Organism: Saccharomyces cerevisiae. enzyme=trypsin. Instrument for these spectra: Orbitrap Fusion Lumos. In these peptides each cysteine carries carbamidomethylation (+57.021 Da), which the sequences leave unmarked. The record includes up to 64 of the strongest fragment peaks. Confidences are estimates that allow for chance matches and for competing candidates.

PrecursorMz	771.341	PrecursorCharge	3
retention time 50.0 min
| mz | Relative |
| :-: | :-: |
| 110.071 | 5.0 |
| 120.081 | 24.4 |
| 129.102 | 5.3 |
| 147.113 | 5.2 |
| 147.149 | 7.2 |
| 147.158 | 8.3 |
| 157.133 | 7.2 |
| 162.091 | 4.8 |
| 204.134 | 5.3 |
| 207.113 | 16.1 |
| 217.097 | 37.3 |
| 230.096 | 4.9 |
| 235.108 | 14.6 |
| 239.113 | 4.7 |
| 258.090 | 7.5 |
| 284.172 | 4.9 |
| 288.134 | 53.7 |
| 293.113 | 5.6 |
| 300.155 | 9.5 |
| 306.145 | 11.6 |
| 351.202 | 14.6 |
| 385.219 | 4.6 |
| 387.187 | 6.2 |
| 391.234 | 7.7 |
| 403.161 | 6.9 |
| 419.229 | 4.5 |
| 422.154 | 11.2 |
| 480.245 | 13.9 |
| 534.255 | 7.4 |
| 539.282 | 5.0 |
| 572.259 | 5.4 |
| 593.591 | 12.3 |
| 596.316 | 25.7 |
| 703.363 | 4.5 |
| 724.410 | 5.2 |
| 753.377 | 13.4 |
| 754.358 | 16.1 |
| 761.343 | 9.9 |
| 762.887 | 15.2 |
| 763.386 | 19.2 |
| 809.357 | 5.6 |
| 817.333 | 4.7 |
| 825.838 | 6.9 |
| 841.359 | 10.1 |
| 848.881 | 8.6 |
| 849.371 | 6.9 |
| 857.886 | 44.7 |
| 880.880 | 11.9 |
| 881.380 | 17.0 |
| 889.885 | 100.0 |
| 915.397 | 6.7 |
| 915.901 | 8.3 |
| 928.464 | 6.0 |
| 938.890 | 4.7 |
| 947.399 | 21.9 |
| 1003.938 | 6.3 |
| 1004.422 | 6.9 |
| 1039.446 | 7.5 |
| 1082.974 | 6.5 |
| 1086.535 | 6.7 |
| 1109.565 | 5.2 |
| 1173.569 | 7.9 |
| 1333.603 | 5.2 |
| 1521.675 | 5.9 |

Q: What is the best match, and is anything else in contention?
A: FSALDPCSTCSGTGM[+15.9949]KPNTHK 0.99

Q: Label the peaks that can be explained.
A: 110.071 imm(H), 120.081 imm(F), 129.102 y1-H2O, 147.113 y1, 207.113 a2, 217.097 b2-H2O, 230.096 internal PC-CO, 235.108 b2, 239.113 internal TH, 258.090 internal PC, 284.172 y2, 288.134 b3-H2O, 300.155 internal ALD, 306.145 b3, 385.219 y3, 387.187 internal SALD, 391.234 a4, 419.229 b4, 534.255 b5, 596.316 y5, 724.410 y6, 761.343 y14++, 809.357 y15-CH4SO++, 841.359 y15++, 857.886 y16-CH4SO++, 880.880 y16-H2O++, 881.380 y16-NH3++, 889.885 y16++, 915.397 y17-CH4SO++, 915.901 y17-CH4SO++ isotope, 928.464 y8, 938.890 y17-NH3++, 947.399 y17++, 1003.938 y18++, 1082.974 y20++, 1086.535 y10, 1109.565 y11-CH4SO, 1173.569 y11, 1333.603 y12, 1521.675 y14

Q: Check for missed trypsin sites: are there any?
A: None were missed.

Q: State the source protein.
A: DnaJ homolog 1, mitochondrial (MDJ1, P35191), residues 224 to 244.